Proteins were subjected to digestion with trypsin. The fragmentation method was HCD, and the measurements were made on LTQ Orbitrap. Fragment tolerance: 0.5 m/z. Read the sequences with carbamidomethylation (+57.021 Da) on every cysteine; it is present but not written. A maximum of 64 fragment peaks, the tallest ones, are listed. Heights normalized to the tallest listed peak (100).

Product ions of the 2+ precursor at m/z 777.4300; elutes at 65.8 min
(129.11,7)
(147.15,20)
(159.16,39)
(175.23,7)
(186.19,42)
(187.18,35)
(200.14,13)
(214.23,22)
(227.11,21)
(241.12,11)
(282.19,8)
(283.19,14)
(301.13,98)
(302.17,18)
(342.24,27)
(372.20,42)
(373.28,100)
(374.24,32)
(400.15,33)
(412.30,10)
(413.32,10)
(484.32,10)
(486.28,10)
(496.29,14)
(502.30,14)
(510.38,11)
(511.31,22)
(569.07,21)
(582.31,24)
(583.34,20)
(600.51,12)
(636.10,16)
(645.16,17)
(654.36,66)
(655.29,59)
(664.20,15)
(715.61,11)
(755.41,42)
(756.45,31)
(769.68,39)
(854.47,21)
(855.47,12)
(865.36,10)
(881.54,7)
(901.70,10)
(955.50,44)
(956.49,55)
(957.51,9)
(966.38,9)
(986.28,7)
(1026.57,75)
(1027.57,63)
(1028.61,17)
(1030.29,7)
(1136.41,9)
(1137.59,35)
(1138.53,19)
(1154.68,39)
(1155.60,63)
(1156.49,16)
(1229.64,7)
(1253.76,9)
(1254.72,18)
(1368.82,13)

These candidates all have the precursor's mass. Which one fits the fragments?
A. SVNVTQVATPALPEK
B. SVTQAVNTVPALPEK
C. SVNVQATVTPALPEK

The answer is SVNVQATVTPALPEK, option C.

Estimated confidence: 99%
Peaks accounted for: 147.15 (y(1)), 373.28 (y(3)), 486.28 (y(4)), 654.36 (y(6)), 755.41 (y(7)), 854.47 (y(8)), 955.50 (y(9)), 1026.57 (y(10)), 1154.68 (y(11)), 1253.76 (y(12)), 301.13 (b(3)), 400.15 (b(4)), 129.11 (y(1)-H2O), 1137.59 (y(11)-NH3), 283.19 (b(3)-H2O), 510.38 (b(5)-H2O), 511.31 (b(5)-NH3), 582.31 (b(6)-NH3), 159.16 (a(2)), 372.20 (a(4)), 374.24 (y(3) isotope), 855.47 (y(8) isotope), 1138.53 (y(11)-NH3 isotope)